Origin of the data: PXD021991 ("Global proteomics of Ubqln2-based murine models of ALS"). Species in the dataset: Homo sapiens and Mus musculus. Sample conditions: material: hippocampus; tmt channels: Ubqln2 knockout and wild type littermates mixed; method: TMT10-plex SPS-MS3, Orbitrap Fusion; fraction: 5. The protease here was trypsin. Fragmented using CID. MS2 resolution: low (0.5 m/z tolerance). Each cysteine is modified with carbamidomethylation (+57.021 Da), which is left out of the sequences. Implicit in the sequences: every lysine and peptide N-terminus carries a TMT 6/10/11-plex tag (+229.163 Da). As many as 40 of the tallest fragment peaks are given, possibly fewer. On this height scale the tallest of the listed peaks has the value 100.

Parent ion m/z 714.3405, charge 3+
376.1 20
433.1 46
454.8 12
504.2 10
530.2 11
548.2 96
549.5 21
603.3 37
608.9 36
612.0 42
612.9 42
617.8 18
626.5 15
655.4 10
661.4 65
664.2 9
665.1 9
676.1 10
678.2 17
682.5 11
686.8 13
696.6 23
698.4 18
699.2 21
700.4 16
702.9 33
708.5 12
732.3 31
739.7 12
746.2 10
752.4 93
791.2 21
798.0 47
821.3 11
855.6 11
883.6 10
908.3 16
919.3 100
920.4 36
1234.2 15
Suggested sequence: DCIQSGPGCSWCQK [65%]; ENTDTEPSMSCINGK [5%]
More than one sequence is compatible with the scan.
Precursor neutral mass: 2140.000 Da
Peak assignments for the first candidate:
376.1: y1 +K
504.2: y2 +Q
664.2: y3 +C
549.5: y6^2+ +CSW
626.5: y8^2+ +PG
698.4: y10^2+ +SG
746.2: b4
739.7: b11^2+
883.6: b13^2+ +CQ
708.5: p-H2O^3+